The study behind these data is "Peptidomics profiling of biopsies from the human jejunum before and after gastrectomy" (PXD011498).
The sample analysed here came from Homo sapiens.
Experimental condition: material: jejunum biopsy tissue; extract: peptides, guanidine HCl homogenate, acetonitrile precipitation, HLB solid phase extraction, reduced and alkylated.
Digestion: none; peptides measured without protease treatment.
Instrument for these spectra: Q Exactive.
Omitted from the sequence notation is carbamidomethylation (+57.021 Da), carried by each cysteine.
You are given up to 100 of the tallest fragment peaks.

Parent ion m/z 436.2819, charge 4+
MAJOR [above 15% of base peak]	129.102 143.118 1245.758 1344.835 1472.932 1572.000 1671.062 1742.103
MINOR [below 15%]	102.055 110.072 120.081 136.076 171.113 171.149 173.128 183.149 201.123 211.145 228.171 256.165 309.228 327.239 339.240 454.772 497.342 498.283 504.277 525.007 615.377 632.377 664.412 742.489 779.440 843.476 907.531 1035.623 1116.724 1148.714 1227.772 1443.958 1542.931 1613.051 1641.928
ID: AVVKVPLKKFKSIRE
Posterior probability: 99%
Mods: none
Molecular formula: C82H144N22O19
Monoisotopic mass: 1741.0978 Da
Error: +0.4 ppm
Matched intensity: 82%
Precursor neutral mass: 1741.098 Da
Stretches of unproven order: S12-E15
Peak annotations: 504.277 is y4, 632.377 is y5, 779.440 is y6, 907.531 is y7, 1035.623 is y8, 1148.714 is y9, 1245.758 is y10, 1344.835 is y11, 1472.932 is y12, 1572.000 is y13, 1671.062 is y14, 171.113 is b2, 497.342 is b5, 664.412 is y11-NH3²⁺, 143.118 is a2, 1742.103 is prec, 173.128 is int(SI-CO), 183.149 is int(PL-CO), 201.123 is int(SI), 211.145 is int(PL), 228.171 is int(VK), 327.239 is int(VVK), 339.240 is int(PLK), 102.055 is imm. E, 120.081 is imm. F